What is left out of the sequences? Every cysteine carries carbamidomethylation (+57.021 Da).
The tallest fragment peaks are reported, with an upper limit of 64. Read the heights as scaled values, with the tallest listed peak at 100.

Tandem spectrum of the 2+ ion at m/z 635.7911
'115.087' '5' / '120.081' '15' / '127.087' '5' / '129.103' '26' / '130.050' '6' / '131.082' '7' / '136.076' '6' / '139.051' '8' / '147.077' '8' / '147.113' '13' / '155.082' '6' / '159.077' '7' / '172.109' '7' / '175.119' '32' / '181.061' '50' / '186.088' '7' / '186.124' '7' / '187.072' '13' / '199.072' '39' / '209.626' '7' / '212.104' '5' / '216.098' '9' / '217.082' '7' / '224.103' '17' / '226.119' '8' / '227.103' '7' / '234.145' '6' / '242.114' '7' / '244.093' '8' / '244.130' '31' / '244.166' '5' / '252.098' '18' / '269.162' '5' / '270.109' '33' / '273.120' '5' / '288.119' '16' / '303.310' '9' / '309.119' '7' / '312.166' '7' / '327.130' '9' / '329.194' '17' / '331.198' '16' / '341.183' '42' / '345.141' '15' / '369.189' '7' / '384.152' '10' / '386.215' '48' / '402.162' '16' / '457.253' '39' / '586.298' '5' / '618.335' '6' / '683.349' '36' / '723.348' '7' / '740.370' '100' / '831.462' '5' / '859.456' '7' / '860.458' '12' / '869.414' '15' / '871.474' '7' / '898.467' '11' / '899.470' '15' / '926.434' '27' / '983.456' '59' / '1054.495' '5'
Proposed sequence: (ac)-SSAGGEGPEAGPGR - 0.99
Theoretical neutral mass: 1269.5586 Da; Precursor error: +7.1 ppm; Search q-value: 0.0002; Protein: Extended synaptotagmin-2 (Esyt2, Q3TZZ7); Position in protein: 2-15; Protein's organism: Mus musculus; Observed mass: 1269.568 Da; Order not shown by the fragments: P12-G13
Matched peaks:
ion	m/z
int GP-CO	127.087
b1	130.050
int SA-CO	131.082
int GP	155.082
int SA	159.077
y1	175.119
int AGG	186.088
int GE	187.072
b2-H2O	199.072
int GPG	212.104
int SAG	216.098
b2	217.082
int AGP	226.119
int PE	227.103
int GGE	244.093
b3-H2O	270.109
int SAGG	273.120
b3	288.119
y3-NH3	312.166
b4-H2O	327.130
y3	329.194
b4	345.141
y4-NH3	369.189
b5-H2O	384.152
y4	386.215
b5	402.162
y5	457.253
y6	586.298
y7	683.349
y8-NH3	723.348
y8	740.370
y9	869.414
y10	926.434
y11	983.456
y12	1054.495

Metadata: Biological source: Mus musculus. Experimental condition: strain: C57BL/6J; material: isolated lung alveolar type 2 cells; genotype: Sftpc I73T knock-in (I73T/CreERT). The proteins had been digested by trypsin. Acquisition: HCD on Q Exactive HF.